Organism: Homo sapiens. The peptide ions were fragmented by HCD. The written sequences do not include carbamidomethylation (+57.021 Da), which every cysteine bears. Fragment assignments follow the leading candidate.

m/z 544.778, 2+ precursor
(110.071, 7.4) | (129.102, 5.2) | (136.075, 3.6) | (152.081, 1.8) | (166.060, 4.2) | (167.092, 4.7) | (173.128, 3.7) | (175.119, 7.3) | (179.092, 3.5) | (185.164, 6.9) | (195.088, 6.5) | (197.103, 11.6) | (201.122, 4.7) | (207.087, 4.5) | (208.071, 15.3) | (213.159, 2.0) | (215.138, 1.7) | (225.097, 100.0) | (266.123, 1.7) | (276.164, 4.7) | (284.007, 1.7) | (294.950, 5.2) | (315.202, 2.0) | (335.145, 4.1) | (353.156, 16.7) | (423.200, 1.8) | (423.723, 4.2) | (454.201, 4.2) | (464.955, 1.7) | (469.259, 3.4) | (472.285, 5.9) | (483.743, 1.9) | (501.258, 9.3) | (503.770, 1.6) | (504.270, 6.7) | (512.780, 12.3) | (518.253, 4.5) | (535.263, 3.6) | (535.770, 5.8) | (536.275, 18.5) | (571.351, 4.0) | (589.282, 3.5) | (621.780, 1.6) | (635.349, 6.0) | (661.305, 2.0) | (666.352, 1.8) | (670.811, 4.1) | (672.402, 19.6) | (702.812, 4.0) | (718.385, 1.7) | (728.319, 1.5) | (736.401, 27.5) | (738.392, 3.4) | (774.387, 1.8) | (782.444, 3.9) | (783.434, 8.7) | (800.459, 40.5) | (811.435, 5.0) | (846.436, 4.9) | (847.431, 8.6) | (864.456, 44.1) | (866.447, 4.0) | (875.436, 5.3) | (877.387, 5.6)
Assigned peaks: imm. H = 110.07, internal TV-CO = 173.13, y1 = 175.12, internal VL-CO = 185.16, a2 = 197.10, internal TV = 201.12, b2-H2O = 207.09, internal VL = 213.16, b2 = 225.10, internal HQ = 266.12, y2 = 276.16, b3-H2O = 335.15, b3 = 353.16, y3 = 423.20, y7-H2O²⁺ = 423.72, b4 = 454.20, y8-CH4SO²⁺ = 469.26, y4-CH4SO = 472.29, y8²⁺ = 501.26, p-CH4SO²⁺ = 512.78, b5-H2O = 535.26, p-H2O²⁺ = 535.77, y4 = 536.28, y5-CH4SO = 571.35, y5 = 635.35, b6 = 666.35, y6-CH4SO = 672.40, y6-H2O = 718.39, y6 = 736.40, y7-CH4SO = 800.46, y7-H2O = 846.44, y7-NH3 = 847.43, y7 = 864.46
Putative IDs:
1. SHQTVLM(ox)TR | secure
Molecular formula: C44H77N15O15S
Calculated mass: 1087.5444 Da
Matched intensity: 76%
Cleavages seen: 8 of 8
Source protein: Kelch-like protein 28 (KLHL28, Q9NXS3)
Residues: 269-277
Neutral mass: 1087.541 Da